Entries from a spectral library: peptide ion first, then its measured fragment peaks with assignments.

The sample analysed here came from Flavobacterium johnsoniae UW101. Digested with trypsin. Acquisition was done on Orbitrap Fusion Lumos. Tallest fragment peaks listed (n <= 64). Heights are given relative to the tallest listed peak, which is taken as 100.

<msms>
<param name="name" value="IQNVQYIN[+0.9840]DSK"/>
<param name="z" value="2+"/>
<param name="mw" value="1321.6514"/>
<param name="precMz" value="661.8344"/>
<masses>129.102 131.118 136.075 147.113 157.097 167.081 169.096 175.118 178.217 186.124 187.144 187.999 200.103 208.097 214.119 225.098 225.123 229.133 234.145 242.150 243.109 246.182 247.156 248.161 257.128 280.130 292.131 297.156 301.188 325.152 339.166 342.178 347.231 349.172 356.193 358.176 362.318 367.019 376.694 437.161 446.190 452.225 453.207 464.199 502.226 505.241 577.284 603.351 616.274 653.835 740.347 833.368 850.396 851.380 868.403 881.435 882.424 967.470 972.849 1064.487 1081.517 1192.547 1193.534 1220.558</masses>
<heights>53 42 9 25 11 10 13 11 12 28 15 9 11 11 20 9 50 9 68 93 16 9 10 12 12 11 11 10 26 16 20 28 13 35 66 15 9 10 9 9 13 11 13 100 15 29 59 100 9 14 74 10 18 56 31 11 11 33 10 12 87 27 10 11</heights>
<ion>"y(1)-H2O" "" "Imm-Y" "y(1)" "" "" "" "" "" "int(NV-CO)" "" "" "" "" "int(NV)" "" "b(2)-NH3" "" "y(2)" "b(2)" "int(QN)" "" "" "" "" "" "int(QY)" "" "" "" "b(3)-NH3" "int(QNV)" "" "y(3)" "b(3)" "" "" "" "" "" "y(4)-H2O" "" "" "y(4)" "" "int(NVQY)" "y(5)" "" "" "" "y(6)" "" "y(7)-H2O" "y(7)-NH3" "y(7)" "" "" "y(8)" "" "y(9)-NH3" "y(9)" "y(10)-NH3" "" ""</ion>
</msms>
P(correct): 0.99

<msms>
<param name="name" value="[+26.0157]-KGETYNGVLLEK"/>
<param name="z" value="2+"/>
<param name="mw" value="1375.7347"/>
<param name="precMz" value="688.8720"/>
<masses>127.122 129.101 130.085 147.112 155.117 195.111 204.133 212.139 215.138 226.117 227.174 240.133 243.133 244.128 251.101 258.130 258.143 276.154 279.096 309.143 341.181 380.167 388.680 389.237 424.218 429.701 438.214 442.227 494.758 502.321 605.292 648.258 658.409 679.864 680.359 702.305 719.333 740.354 759.326 772.452 776.352 830.399 847.426 853.436 857.411 858.393 875.420 904.457 935.514 943.486 960.510 968.449 970.498 971.480 988.502 1036.561 1073.591 1084.568 1101.585 1165.609 1213.606 1222.622 1230.626 1248.638</masses>
<heights>11 63 35 75 42 8 10 7 6 13 11 24 8 10 20 6 75 62 7 10 15 7 8 57 11 7 9 9 6 36 12 6 13 20 91 11 13 12 32 18 57 10 21 10 16 50 89 18 15 10 17 7 8 39 100 19 12 8 33 11 7 32 19 23</heights>
<ion>"a(1)" "y(1)-H2O" "y(1)-NH3" "y(1)" "b(1)" "b(2)-NH3" "" "b(2)" "int(LE-CO)" "" "int(LL)" "" "int(LE)" "" "" "" "y(2)-H2O" "y(2)" "" "" "b(3)" "b(7)-NH3++" "b(7)++" "y(3)" "b(4)-H2O" "b(8)-NH3++" "b(8)++" "b(4)" "b(9)++" "y(4)" "b(5)" "" "y(6)" "precursor-H2O++" "precursor-NH3++" "b(6)-NH3" "b(6)" "" "b(7)-NH3" "y(7)" "b(7)" "" "a(8)" "" "b(8)-H2O" "b(8)-NH3" "b(8)" "" "y(8)" "" "a(9)" "" "b(9)-H2O" "b(9)-NH3" "b(9)" "y(9)" "a(10)" "b(10)-NH3" "b(10)" "y(10)" "b(11)-NH3" "y(11)" "b(11)" ""</ion>
</msms>
P(correct): 0.85